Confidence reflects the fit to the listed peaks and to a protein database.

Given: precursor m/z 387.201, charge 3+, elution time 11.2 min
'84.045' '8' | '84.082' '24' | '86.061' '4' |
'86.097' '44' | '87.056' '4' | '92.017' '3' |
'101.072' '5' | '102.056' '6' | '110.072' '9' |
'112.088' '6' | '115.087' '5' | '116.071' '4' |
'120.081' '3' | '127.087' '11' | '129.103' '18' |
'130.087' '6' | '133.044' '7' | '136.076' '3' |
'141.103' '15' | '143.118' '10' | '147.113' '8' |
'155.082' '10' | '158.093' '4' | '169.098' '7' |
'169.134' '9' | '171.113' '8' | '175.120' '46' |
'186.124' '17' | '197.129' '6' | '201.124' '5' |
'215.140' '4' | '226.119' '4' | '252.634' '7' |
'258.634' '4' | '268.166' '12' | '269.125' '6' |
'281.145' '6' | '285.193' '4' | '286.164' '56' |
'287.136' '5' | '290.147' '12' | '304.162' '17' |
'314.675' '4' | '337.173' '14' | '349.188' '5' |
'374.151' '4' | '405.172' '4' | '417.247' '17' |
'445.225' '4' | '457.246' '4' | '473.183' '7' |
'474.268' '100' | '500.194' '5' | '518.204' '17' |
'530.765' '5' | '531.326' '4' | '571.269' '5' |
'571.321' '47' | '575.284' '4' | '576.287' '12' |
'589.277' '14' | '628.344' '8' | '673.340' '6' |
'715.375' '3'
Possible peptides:
1. VK[Carbamidomethyl]C[Carbamidomethyl]SGPGLER (likely, 70%)
2. [Carbamidomethyl]-VKC[Carbamidomethyl]SGPGLER (unlikely, 20%)
Localization is not certain.
Protein match: Filamin-A (FLNA, P21333) | Residues: 1163-1172 | Neutral mass: 1158.581 Da
Assignments, assuming the first:
mz,ion
175.120,y1
304.162,y2
417.247,y3
474.268,y4
571.321,y5
286.164,y5++
628.344,y6
314.675,y6++
715.375,y7
530.765,y9++
285.193,b2
445.225,b3
589.277,b5
158.093,y1-NH3
287.136,y2-NH3
457.246,y4-NH3
349.188,y7-H2O++
268.166,b2-NH3
571.269,b5-H2O
127.087,int. GP-CO
143.118,int. GL-CO
155.082,int. GP
171.113,int. GL
84.045,imm(E-H2O)
86.097,imm(L/I)
102.056,imm(E)
112.088,imm(R-NH3)
133.044,imm(C(cam))

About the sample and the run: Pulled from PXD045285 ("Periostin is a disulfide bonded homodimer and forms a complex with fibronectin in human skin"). Sampled organism(s): Homo sapiens. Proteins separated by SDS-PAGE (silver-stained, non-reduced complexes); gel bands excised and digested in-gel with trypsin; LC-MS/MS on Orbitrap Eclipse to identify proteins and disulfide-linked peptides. Conditions of this sample: material: skin; fraction: upper gel band. Proteolytic enzyme: trypsin. Fragmentation by HCD; spectra measured on Orbitrap Eclipse.